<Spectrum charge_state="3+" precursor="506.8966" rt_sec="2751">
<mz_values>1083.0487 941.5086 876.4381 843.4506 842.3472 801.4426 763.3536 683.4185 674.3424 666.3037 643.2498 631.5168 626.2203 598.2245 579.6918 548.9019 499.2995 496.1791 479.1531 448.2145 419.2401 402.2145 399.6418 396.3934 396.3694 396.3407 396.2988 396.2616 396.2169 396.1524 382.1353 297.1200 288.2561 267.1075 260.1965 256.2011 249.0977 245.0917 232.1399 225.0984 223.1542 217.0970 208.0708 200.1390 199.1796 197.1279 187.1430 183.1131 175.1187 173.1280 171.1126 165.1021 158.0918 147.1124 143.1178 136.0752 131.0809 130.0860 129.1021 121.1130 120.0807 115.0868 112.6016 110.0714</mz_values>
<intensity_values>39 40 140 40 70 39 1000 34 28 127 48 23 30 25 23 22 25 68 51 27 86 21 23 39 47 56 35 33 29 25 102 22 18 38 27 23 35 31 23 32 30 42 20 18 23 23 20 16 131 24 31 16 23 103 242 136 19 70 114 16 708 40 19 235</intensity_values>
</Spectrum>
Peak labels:
| m/z | ion |
|---|---|
| 763.3536 | y6 |
| 120.0807 | immonium F |
| 110.0714 | immonium H |
| 876.4381 | y7 |
| 175.1187 | y1 |
| 666.3037 | y5 |
| 382.1353 | internal DEH |
| 419.2401 | y3 |
| 496.1791 | internal NDEH |
| 643.2498 | b5 |
| 267.1075 | internal EH |
| 249.0977 | internal EH-H2O |
| 245.0917 | b2-NH3 |
| 626.2203 | b5-NH3 |
| 158.0918 | y1-NH3 |
| 402.2145 | y3-NH3 |
Peptide matches: {"FNDEHIPC[Carbamidomethyl]SPFR": "probable, 90%"}
Mods: carbamidomethylation on C8
Monoisotopic mass: 1517.6721 Da
Intensity explained: 59%
Cleavages seen: 5 of 11

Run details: Sample species: Schistosoma mansoni. Dissected worm fragments were sonicated, denatured with RapiGest, reduced, alkylated and trypsin-digested; 700 ng of peptides per run were separated over a 90 min gradient on a Q Exactive HF in positive mode with Top16 DDA. Sample details: material: esophageal fragment of adult worm; time: adult, 45 days after mouse infection. Protein cleavage by trypsin. Analysis was carried out on Q Exactive HF.